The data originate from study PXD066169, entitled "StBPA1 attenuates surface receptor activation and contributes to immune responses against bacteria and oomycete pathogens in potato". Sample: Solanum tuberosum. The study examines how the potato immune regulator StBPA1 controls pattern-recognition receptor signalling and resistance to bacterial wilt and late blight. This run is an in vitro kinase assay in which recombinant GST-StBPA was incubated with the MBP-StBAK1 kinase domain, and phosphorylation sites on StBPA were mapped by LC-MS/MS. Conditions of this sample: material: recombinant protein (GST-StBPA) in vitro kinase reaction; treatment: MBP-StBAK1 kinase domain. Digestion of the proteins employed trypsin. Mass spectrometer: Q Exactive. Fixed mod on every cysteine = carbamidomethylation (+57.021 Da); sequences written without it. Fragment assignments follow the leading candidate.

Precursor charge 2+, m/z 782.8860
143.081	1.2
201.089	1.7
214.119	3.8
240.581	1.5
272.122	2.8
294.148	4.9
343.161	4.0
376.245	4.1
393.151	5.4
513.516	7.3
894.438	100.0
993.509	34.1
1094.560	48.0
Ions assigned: 294.15 [y2], 894.44 [y9], 993.51 [y10], 1094.56 [y11], 143.08 [b2], 214.12 [b3], 343.16 [b4], 201.09 [AE internal], 272.12 [AAE internal]
Top hit: AAAEQTVSNAGSAIM[+15.9949]K
Certainty: probable, 90%
Mods: oxidation on M15
Formula: C63H109N19O25S
Calculated monoisotopic mass: 1563.7563 Da
Mass error: +0.8 ppm
Matched intensity: 92%
Bonds covered: 7 of 15
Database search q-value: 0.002
Peptide ends: one end was not made by the enzyme